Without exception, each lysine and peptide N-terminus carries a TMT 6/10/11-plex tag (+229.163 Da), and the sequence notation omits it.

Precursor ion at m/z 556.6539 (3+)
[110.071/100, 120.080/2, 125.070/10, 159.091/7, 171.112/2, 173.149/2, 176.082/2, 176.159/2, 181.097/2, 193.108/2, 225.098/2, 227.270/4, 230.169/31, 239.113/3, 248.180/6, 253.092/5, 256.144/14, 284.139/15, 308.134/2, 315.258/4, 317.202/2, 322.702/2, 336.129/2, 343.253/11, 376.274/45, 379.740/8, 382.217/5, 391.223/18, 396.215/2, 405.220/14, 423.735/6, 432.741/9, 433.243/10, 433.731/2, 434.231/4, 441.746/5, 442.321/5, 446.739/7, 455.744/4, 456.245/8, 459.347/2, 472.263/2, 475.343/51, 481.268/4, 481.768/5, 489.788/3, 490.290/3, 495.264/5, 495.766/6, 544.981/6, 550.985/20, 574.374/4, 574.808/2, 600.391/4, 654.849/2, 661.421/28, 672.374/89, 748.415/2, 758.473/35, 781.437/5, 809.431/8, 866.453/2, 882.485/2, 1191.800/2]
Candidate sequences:
- IVDDHTPWVK (prob. 99%)
Mods: only the fixed ones
Theoretical neutral mass: 1666.9448 Da
Error: -3.0 ppm
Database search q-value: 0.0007
From protein: Putative lipid scramblase CLPTM1 (CLPTM1, O96005)
Measured neutral mass: 1666.940 Da
Peak identities:
* 110.071 = imm. H
* 159.091 = imm. W
* 225.098 = DH-CO internal
* 230.169 = intact tag
* 239.113 = HT internal
* 253.092 = DH internal
* 256.144 = PW-CO internal
* 284.139 = PW internal
* 315.258 = a1
* 322.702 = y3-NH3++
* 343.253 = b1
* 376.274 = y1
* 379.740 = y4++
* 396.215 = b5-H2O++
* 405.220 = b5++
* 442.321 = b2
* 446.739 = b6-H2O++
* 455.744 = b6++
* 475.343 = y2
* 489.788 = y6-H2O++
* 490.290 = y6-H2O++ 13C
* 495.264 = b7-H2O++
* 661.421 = y3
* 672.374 = b4
* 758.473 = y4
* 781.437 = a5
* 809.431 = b5

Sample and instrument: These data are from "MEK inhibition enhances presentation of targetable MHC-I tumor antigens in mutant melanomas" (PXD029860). The sample derives from Homo sapiens. The protein sample was treated with trypsin for digestion. These are HCD spectra acquired on Orbitrap Exploris 480.